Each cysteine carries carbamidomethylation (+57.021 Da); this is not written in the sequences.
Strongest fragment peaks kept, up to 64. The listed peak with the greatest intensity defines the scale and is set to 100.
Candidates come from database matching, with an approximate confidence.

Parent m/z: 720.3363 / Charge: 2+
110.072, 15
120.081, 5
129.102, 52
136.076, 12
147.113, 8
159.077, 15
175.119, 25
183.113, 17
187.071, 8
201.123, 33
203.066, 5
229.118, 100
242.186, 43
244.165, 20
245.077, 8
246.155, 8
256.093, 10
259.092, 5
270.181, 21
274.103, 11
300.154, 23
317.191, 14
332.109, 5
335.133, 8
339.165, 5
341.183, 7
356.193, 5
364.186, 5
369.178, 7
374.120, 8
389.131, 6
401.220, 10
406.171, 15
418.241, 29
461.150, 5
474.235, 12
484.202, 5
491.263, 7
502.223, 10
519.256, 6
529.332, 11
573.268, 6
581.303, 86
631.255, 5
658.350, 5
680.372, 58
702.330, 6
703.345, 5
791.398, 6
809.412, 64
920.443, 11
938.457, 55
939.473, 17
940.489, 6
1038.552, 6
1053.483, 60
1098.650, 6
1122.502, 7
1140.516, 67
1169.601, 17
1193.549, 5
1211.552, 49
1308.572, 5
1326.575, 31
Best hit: LDASDEEVYTAAR 0.99
Modified residues: none; Precursor error: +0.3 ppm; Explained intensity: 71%; Bond coverage: 12 of 12; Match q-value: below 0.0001; From protein: Mitochondrial potassium channel ATP-binding subunit (Abcb8, Q9CXJ4); Stretches of unproven order: none
Explained peaks: 136.076 [imm(Y)], 159.077 [internal-AS], 175.119 [y1], 187.071 [internal-DA], 201.123 [a2], 203.066 [internal-SD], 229.118 [b2], 245.077 [internal-DE], 246.155 [y2], 256.093 [internal-DAS-H2O], 259.092 [internal-EE], 274.103 [internal-DAS], 300.154 [b3], 317.191 [y3], 332.109 [internal-SDE], 364.186 [internal-VYT], 369.178 [b4-H2O], 374.120 [internal-DEE], 389.131 [internal-DASD], 418.241 [y4], 461.150 [internal-SDEE], 484.202 [b5-H2O], 581.303 [y5], 631.255 [b6], 680.372 [y6], 791.398 [y7-H2O], 809.412 [y7], 920.443 [y8-H2O], 938.457 [y8], 1053.483 [y9], 1122.502 [y10-H2O], 1140.516 [y10], 1193.549 [y11-H2O], 1211.552 [y11], 1308.572 [y12-H2O], 1326.575 [y12]

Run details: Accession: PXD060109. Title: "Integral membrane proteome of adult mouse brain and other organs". The sample analysed here came from Mus musculus. Peptides were generated by digestion with trypsin.